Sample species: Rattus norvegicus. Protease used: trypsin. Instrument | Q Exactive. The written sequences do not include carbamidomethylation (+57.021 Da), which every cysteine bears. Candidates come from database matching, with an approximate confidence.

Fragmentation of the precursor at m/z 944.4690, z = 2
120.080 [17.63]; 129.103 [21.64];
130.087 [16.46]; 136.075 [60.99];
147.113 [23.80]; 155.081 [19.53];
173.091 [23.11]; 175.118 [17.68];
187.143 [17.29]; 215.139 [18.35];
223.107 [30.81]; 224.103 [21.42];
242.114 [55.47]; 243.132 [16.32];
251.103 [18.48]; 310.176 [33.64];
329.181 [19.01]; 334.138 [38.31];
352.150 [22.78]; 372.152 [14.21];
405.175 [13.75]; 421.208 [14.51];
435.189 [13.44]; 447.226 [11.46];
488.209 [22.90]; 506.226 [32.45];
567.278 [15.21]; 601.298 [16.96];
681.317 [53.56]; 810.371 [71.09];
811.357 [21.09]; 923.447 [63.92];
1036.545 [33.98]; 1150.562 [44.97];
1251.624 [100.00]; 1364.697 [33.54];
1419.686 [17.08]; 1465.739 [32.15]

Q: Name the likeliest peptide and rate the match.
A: ATSYTITNLIENQEYK - 0.99

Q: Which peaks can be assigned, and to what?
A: y1-H2O 129.103, y1-NH3 130.087, Y immonium 136.075, y1 147.113, b2-H2O 155.081, b2 173.091, int. TI-CO 187.143, int. TI 215.139, int. SY-CO 223.107, b3-H2O 242.114, int. IE 243.132, int. SY 251.103, y2 310.176, int. ITN 329.181, int. TSY-H2O 334.138, int. TSY 352.150, int. ENQ 372.152, b4-H2O 405.175, y3-H2O 421.208, b5-H2O 506.226, y4 567.278, y5 681.317, y6 810.371, y7 923.447, y8 1036.545, y9 1150.562, y10 1251.624, y11 1364.697, y12 1465.739

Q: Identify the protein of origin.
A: Titin (Ttn, A0A8I5ZUN3), residues 22138 to 22153.

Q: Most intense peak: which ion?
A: m/z 1251.624 = y10; the last 10 residues (TNLIENQEYK), charge 1+.

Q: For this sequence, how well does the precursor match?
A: Calc. m/z 944.4704, error -1.4 ppm.

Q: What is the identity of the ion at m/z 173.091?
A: The ion at m/z 173.091 is b2, corresponding to the first 2 residues (AT), charge 1+.